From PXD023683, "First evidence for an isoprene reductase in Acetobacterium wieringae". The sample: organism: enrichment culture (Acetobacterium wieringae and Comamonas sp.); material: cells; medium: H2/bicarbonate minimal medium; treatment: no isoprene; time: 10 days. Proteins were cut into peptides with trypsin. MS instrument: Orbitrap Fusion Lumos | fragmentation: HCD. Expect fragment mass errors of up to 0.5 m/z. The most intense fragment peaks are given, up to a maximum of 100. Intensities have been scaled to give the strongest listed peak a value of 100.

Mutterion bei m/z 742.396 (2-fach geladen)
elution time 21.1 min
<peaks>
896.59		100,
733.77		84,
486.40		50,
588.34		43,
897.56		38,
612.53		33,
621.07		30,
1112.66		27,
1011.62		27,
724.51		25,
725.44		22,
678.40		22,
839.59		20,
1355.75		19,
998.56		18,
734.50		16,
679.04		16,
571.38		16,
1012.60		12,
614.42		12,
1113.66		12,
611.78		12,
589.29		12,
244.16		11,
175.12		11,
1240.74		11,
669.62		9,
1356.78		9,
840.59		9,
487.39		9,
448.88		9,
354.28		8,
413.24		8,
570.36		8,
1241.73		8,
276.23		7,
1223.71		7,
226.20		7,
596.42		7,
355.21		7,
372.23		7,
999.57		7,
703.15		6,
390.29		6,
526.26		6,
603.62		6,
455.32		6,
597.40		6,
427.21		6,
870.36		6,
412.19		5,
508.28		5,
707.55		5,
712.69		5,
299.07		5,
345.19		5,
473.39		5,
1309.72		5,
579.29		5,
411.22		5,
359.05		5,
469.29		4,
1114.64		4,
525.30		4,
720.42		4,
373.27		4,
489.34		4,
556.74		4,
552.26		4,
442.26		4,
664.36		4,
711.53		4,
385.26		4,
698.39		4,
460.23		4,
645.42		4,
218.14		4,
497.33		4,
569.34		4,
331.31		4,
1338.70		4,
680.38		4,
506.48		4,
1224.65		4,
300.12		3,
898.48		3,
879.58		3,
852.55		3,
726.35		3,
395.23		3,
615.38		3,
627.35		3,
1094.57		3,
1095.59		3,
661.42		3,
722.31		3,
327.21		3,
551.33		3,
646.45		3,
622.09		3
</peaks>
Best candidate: KDQTDGPQKPLTR, probability 99%
Mods: none
Chemical formula: C62H106N20O22
Calculated monoisotopic mass: 1482.7791 Da
Backbone bonds with an ion: 10 of 12
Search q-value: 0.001
Precursor neutral mass: 1482.777 Da
Fragment annotation: 175.12 y1; 226.20 b2-H2O; 244.16 b2; 276.23 y2; 354.28 b3-H2O; 372.23 b3; 448.88 y8 2+; 455.32 b4-H2O; 469.29 y4-NH3; 473.39 b4; 486.40 y4; 487.39 y4 M+1; 570.36 b5-H2O; 571.38 b5-NH3; 588.34 b5; 589.29 b5 M+1; 596.42 y5-H2O; 614.42 y5; 615.38 y5 M+1; 621.07 y11 2+; 627.35 b6-H2O; 645.42 b6; 669.62 y12-H2O 2+; 678.40 y12 2+; 724.51 y6-H2O; 733.77 prec-H2O 2+; 839.59 y7; 840.59 y7 M+1; 870.36 b8; 879.58 y8-NH3; 896.59 y8; 897.56 y8 M+1; 998.56 b9; 999.57 b9 M+1; 1011.62 y9; 1012.60 y9 M+1; 1094.57 y10-H2O; 1112.66 y10; 1113.66 y10 M+1; 1223.71 y11-NH3; 1224.65 y11-NH3 M+1; 1240.74 y11; 1241.73 y11 M+1; 1309.72 b12; 1338.70 y12-NH3; 1355.75 y12; 1356.78 y12 M+1